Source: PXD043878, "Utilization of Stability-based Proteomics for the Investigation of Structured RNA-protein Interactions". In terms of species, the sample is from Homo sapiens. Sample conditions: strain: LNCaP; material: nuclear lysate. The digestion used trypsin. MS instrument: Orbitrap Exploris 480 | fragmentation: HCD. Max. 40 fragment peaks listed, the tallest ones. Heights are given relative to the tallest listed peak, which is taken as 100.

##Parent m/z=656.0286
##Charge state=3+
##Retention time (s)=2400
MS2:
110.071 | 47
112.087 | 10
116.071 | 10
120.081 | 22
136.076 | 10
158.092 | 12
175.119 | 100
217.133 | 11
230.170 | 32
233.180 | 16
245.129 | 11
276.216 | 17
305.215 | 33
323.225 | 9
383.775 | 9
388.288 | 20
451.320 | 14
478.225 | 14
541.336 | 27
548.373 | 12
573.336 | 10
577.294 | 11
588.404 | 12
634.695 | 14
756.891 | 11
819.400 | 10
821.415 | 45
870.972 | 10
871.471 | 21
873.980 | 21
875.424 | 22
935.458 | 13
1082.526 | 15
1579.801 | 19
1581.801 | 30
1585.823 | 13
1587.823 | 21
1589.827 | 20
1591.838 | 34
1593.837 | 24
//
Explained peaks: 112.087 = imm. R-NH3; 120.081 = imm. F; 158.092 = y1-NH3+; 175.119 = y1+; 305.215 = intact tag; 478.225 = y4+; 573.336 = b4++; 577.294 = y5+; 634.695 = prec-CH4SO+++; 821.415 = y7+; 935.458 = y8+; 1082.526 = y9+
Proposed sequence: [TMTpro]-M[Oxidation]K[TMTpro]FNPFVTSDR
Certainty: 0.99
Also possible: nothing close
Formula: C76[13C]14H142N18[15N]4O24S
Explained intensity: 37%
Cleavages seen: 6 of 10
Neutral mass: 1965.064 Da